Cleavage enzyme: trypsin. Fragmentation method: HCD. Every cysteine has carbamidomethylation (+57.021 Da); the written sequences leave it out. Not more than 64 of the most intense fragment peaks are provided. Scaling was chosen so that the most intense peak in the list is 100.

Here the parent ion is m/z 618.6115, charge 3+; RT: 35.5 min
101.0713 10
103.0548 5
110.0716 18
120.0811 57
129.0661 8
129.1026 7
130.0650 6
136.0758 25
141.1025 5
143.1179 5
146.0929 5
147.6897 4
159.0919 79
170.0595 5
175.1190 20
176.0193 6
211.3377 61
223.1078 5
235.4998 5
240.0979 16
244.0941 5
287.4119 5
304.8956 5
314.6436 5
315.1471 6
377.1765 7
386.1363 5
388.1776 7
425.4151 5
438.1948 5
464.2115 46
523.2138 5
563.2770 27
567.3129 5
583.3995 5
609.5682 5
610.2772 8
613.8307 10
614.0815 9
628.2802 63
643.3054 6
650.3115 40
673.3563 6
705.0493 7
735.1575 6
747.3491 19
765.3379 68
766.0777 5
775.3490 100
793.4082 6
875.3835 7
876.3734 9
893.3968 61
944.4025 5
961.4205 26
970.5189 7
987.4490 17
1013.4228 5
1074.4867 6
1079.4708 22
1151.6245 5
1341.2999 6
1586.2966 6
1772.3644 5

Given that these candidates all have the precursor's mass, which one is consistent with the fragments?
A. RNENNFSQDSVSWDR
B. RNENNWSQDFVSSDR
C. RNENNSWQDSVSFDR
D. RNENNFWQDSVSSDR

Choice D (RNENNFWQDSVSSDR).

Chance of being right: 0.99
Annotation: 175.1190 y1 +R; 377.1765 y3 +SD; 464.2115 y4 +S; 563.2770 y5 +V; 650.3115 y6 +S; 765.3379 y7 +D; 893.3968 y8 +Q; 1079.4708 y9 +W; 628.2802 b5; 314.6436 b5++; 775.3490 b6 +F; 388.1776 b6++; 961.4205 b7 +W; 875.3835 y8-H2O; 876.3734 y8-NH3; 438.1948 y8-H2O++; 944.4025 b7-NH3; 747.3491 a6; 244.0941 internal NE; 315.1471 internal WQ; 101.0713 imm. Q; 120.0811 imm. F; 159.0919 imm. W